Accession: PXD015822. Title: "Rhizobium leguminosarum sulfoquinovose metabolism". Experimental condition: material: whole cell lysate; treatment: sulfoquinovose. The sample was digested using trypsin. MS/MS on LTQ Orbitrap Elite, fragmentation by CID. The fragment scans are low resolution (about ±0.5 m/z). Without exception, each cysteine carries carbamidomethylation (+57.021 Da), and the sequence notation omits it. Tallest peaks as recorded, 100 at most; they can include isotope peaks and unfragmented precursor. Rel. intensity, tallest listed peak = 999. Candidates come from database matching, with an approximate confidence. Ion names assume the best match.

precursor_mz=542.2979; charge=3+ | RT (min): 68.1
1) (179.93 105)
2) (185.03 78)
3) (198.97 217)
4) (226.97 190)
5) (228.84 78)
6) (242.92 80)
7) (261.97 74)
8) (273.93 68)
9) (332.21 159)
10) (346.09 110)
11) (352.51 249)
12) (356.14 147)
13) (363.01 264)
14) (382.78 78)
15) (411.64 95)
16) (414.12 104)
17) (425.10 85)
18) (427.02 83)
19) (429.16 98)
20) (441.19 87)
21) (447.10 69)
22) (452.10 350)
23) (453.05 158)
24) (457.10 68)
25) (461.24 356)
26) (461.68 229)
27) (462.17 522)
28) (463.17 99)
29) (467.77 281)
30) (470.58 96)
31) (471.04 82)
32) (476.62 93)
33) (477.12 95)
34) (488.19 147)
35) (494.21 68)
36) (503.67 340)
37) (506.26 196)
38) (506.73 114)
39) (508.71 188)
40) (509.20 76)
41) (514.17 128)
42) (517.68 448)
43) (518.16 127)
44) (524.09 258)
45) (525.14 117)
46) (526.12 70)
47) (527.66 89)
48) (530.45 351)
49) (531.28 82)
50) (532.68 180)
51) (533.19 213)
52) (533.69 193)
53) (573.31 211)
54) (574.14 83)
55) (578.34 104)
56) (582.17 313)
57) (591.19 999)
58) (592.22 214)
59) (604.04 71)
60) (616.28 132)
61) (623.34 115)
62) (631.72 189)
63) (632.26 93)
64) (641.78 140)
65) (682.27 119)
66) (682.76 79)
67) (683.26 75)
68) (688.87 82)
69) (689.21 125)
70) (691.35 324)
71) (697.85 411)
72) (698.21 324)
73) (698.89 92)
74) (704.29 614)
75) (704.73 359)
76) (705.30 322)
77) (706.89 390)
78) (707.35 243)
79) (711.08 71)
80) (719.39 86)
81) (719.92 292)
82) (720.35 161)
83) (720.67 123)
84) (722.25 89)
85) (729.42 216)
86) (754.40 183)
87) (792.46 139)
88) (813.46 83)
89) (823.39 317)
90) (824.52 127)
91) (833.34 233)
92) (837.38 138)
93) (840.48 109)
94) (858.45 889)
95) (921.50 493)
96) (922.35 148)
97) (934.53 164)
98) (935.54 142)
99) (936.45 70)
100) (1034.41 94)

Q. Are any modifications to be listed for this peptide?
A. No, none.

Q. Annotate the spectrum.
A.
185.03: a2
261.97: y2
346.09: y3-NH3 or b6++
363.01: y3
447.10: b4-H2O
461.24: b8++
462.17: y4
463.17: y4 iso1
467.77: y8++
517.68: b9++
578.34: b5
582.17: b10++
591.19: y5
592.22: y5 iso1
631.72: b11++
682.27: b12++
691.35: b6
704.29: y6
706.89: y12++
792.46: b7
833.34: y7
921.50: b8
922.35: b8 iso1

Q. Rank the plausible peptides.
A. VIDHLLTEIEVTDK
Probability: 99%